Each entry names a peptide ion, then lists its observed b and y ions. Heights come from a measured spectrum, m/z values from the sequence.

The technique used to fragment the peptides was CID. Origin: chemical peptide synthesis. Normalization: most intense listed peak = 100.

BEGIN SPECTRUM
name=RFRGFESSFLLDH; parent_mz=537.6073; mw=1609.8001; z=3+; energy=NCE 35
- MZ = 156.077 ab = 6 ann = y1
- MZ = 271.104 ab = 7 ann = y2
- MZ = 366.190 ab = 4 ann = y6++
- MZ = 384.188 ab = 3 ann = y3
- MZ = 397.209 ab = 9 ann = b6++
- MZ = 440.725 ab = 1 ann = b7++
- MZ = 460.278 ab = 2 ann = b3
- MZ = 474.227 ab = 1 ann = y8++
- MZ = 484.241 ab = 5 ann = b8++
- MZ = 497.272 ab = 2 ann = y4
- MZ = 517.299 ab = 5 ann = b4
- MZ = 557.775 ab = 13 ann = b9++
- MZ = 576.272 ab = 2 ann = y10++
- MZ = 614.317 ab = 19 ann = b10++
- MZ = 644.340 ab = 2 ann = y5
- MZ = 654.323 ab = 2 ann = y11++
- MZ = 664.368 ab = 2 ann = b5
- MZ = 670.859 ab = 36 ann = b11++
- MZ = 728.373 ab = 100 ann = b12++
- MZ = 731.372 ab = 2 ann = y6
- MZ = 818.404 ab = 3 ann = y7
END SPECTRUM

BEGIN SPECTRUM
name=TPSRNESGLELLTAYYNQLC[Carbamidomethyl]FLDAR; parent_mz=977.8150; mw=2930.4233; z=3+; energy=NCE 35
- MZ = 311.171 ab = 2 ann = y5++
- MZ = 343.167 ab = 1 ann = b6++
- MZ = 361.183 ab = 25 ann = y3
- MZ = 442.241 ab = 3 ann = b4
- MZ = 471.736 ab = 2 ann = b9++
- MZ = 474.267 ab = 13 ann = y4
- MZ = 536.257 ab = 3 ann = b10++
- MZ = 556.284 ab = 4 ann = b5
- MZ = 568.779 ab = 3 ann = y9++
- MZ = 592.799 ab = 12 ann = b11++
- MZ = 621.336 ab = 40 ann = y5
- MZ = 649.341 ab = 13 ann = b12++
- MZ = 650.311 ab = 6 ann = y10++
- MZ = 685.326 ab = 12 ann = b6
- MZ = 699.865 ab = 15 ann = b13++
- MZ = 731.843 ab = 9 ann = y11++
- MZ = 735.383 ab = 25 ann = b14++
- MZ = 767.361 ab = 9 ann = y12++
- MZ = 772.358 ab = 6 ann = b7
- MZ = 781.366 ab = 100 ann = y6
- MZ = 816.915 ab = 37 ann = b15++
- MZ = 817.885 ab = 20 ann = y13++
- MZ = 829.380 ab = 6 ann = b8
- MZ = 874.427 ab = 6 ann = y14++
- MZ = 894.450 ab = 59 ann = y7
- MZ = 898.447 ab = 44 ann = b16++
- MZ = 930.969 ab = 4 ann = y15++
- MZ = 942.464 ab = 18 ann = b9
- MZ = 955.468 ab = 36 ann = b17++
- MZ = 995.491 ab = 1 ann = y16++
- MZ = 1019.497 ab = 33 ann = b18++
- MZ = 1022.509 ab = 28 ann = y8
- MZ = 1052.033 ab = 2 ann = y17++
- MZ = 1071.506 ab = 15 ann = b10
- MZ = 1076.039 ab = 64 ann = b19++
- MZ = 1080.543 ab = 2 ann = y18++
- MZ = 1124.059 ab = 3 ann = y19++
- MZ = 1136.552 ab = 79 ann = y9
- MZ = 1156.055 ab = 36 ann = b20++
- MZ = 1184.591 ab = 12 ann = b11
- MZ = 1188.581 ab = 2 ann = y20++
- MZ = 1229.589 ab = 26 ann = b21++
- MZ = 1286.131 ab = 74 ann = b22++
- MZ = 1297.675 ab = 17 ann = b12
- MZ = 1299.615 ab = 57 ann = y10
- MZ = 1323.653 ab = 2 ann = y22++
- MZ = 1343.645 ab = 51 ann = b23++
- MZ = 1367.169 ab = 1 ann = y23++
- MZ = 1379.163 ab = 7 ann = b24++
- MZ = 1398.722 ab = 7 ann = b13
- MZ = 1415.695 ab = 1 ann = y24++
- MZ = 1462.678 ab = 37 ann = y11
- MZ = 1469.759 ab = 12 ann = b14
- MZ = 1533.715 ab = 12 ann = y12
- MZ = 1632.823 ab = 5 ann = b15
- MZ = 1634.763 ab = 11 ann = y13
- MZ = 1795.886 ab = 3 ann = b16
END SPECTRUM

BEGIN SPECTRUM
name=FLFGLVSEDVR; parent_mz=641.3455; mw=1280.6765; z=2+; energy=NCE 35
- MZ = 261.160 ab = 22 ann = b2
- MZ = 274.187 ab = 25 ann = y2
- MZ = 352.682 ab = 2 ann = y6++
- MZ = 389.214 ab = 11 ann = y3
- MZ = 408.228 ab = 8 ann = b3
- MZ = 409.224 ab = 4 ann = y7++
- MZ = 437.735 ab = 3 ann = y8++
- MZ = 465.250 ab = 11 ann = b4
- MZ = 511.269 ab = 56 ann = y9++
- MZ = 518.257 ab = 21 ann = y4
- MZ = 567.811 ab = 5 ann = y10++
- MZ = 578.334 ab = 48 ann = b5
- MZ = 605.289 ab = 100 ann = y5
- MZ = 677.402 ab = 43 ann = b6
- MZ = 704.357 ab = 95 ann = y6
- MZ = 764.434 ab = 11 ann = b7
- MZ = 817.441 ab = 18 ann = y7
- MZ = 874.463 ab = 49 ann = y8
- MZ = 893.477 ab = 4 ann = b8
- MZ = 1008.504 ab = 20 ann = b9
- MZ = 1021.531 ab = 68 ann = y9
- MZ = 1107.572 ab = 5 ann = b10
- MZ = 1134.615 ab = 2 ann = y10
END SPECTRUM

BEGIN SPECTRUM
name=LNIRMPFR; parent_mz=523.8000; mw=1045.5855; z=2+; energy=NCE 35
- MZ = 175.119 ab = 48 ann = y1
- MZ = 228.134 ab = 36 ann = b2
- MZ = 249.163 ab = 1 ann = b4++
- MZ = 322.187 ab = 6 ann = y2
- MZ = 341.218 ab = 6 ann = b3
- MZ = 353.694 ab = 6 ann = y5++
- MZ = 363.210 ab = 4 ann = b6++
- MZ = 410.237 ab = 25 ann = y6++
- MZ = 419.240 ab = 57 ann = y3
- MZ = 436.744 ab = 4 ann = b7++
- MZ = 467.258 ab = 16 ann = y7++
- MZ = 497.319 ab = 36 ann = b4
- MZ = 550.281 ab = 72 ann = y4
- MZ = 628.360 ab = 30 ann = b5
- MZ = 706.382 ab = 3 ann = y5
- MZ = 725.413 ab = 4 ann = b6
- MZ = 819.466 ab = 4 ann = y6
- MZ = 872.481 ab = 100 ann = b7
END SPECTRUM

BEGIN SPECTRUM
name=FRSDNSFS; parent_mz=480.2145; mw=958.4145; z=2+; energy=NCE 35
- MZ = 253.118 ab = 13 ann = y2
- MZ = 304.177 ab = 7 ann = b2
- MZ = 340.150 ab = 4 ann = y3
- MZ = 406.680 ab = 4 ann = y7++
- MZ = 427.693 ab = 100 ann = b7++
- MZ = 454.193 ab = 7 ann = y4
- MZ = 506.236 ab = 2 ann = b4
- MZ = 620.279 ab = 7 ann = b5
- MZ = 656.252 ab = 7 ann = y6
- MZ = 707.311 ab = 30 ann = b6
- MZ = 812.353 ab = 20 ann = y7
- MZ = 854.379 ab = 43 ann = b7
END SPECTRUM

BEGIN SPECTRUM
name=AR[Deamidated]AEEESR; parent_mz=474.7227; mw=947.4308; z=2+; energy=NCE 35
- MZ = 175.119 ab = 4 ann = y1
- MZ = 229.130 ab = 24 ann = b2
- MZ = 262.151 ab = 11 ann = y2
- MZ = 300.167 ab = 12 ann = b3
- MZ = 360.662 ab = 6 ann = y6++
- MZ = 387.667 ab = 1 ann = b7++
- MZ = 391.194 ab = 9 ann = y3
- MZ = 429.209 ab = 11 ann = b4
- MZ = 439.204 ab = 8 ann = y7++
- MZ = 520.236 ab = 10 ann = y4
- MZ = 558.252 ab = 3 ann = b5
- MZ = 649.279 ab = 32 ann = y5
- MZ = 687.294 ab = 2 ann = b6
- MZ = 720.316 ab = 100 ann = y6
- MZ = 774.326 ab = 2 ann = b7
END SPECTRUM

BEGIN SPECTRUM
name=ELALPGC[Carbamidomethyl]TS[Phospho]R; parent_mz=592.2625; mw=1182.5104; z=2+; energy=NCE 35
- MZ = 243.134 ab = 6 ann = b2
- MZ = 314.171 ab = 16 ann = b3
- MZ = 330.612 ab = 4 ann = y5++
- MZ = 342.117 ab = 1 ann = y2
- MZ = 379.139 ab = 7 ann = y6++
- MZ = 427.255 ab = 17 ann = b4
- MZ = 435.681 ab = 6 ann = y7++
- MZ = 443.165 ab = 2 ann = y3
- MZ = 471.199 ab = 3 ann = y8++
- MZ = 524.308 ab = 2 ann = b5
- MZ = 527.741 ab = 2 ann = y9++
- MZ = 581.329 ab = 2 ann = b6
- MZ = 660.217 ab = 5 ann = y5
- MZ = 757.270 ab = 100 ann = y6
- MZ = 870.354 ab = 7 ann = y7
- MZ = 941.391 ab = 5 ann = y8
- MZ = 1009.406 ab = 1 ann = b9
END SPECTRUM

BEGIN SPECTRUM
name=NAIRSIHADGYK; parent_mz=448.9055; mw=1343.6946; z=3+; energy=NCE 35
- MZ = 147.113 ab = 9 ann = y1
- MZ = 186.087 ab = 9 ann = b2
- MZ = 299.171 ab = 6 ann = b3
- MZ = 310.176 ab = 2 ann = y2
- MZ = 345.664 ab = 52 ann = y6++
- MZ = 367.198 ab = 35 ann = y3
- MZ = 396.727 ab = 69 ann = b7++
- MZ = 402.206 ab = 12 ann = y7++
- MZ = 432.246 ab = 17 ann = b8++
- MZ = 482.225 ab = 14 ann = y4
- MZ = 489.759 ab = 43 ann = b9++
- MZ = 518.270 ab = 49 ann = b10++
- MZ = 523.773 ab = 31 ann = y9++
- MZ = 542.305 ab = 6 ann = b5
- MZ = 553.262 ab = 62 ann = y5
- MZ = 580.315 ab = 100 ann = y10++
- MZ = 599.802 ab = 57 ann = b11++
- MZ = 615.833 ab = 58 ann = y11++
- MZ = 655.389 ab = 40 ann = b6
- MZ = 690.321 ab = 26 ann = y6
- MZ = 792.448 ab = 5 ann = b7
END SPECTRUM

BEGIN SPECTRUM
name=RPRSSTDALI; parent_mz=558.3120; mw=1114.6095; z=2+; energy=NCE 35
- MZ = 254.161 ab = 5 ann = b2
- MZ = 343.191 ab = 1 ann = b6++
- MZ = 400.704 ab = 100 ann = b7++
- MZ = 410.262 ab = 1 ann = b3
- MZ = 436.223 ab = 12 ann = b8++
- MZ = 492.765 ab = 25 ann = b9++
- MZ = 862.463 ab = 6 ann = y8
- MZ = 959.516 ab = 3 ann = y9
END SPECTRUM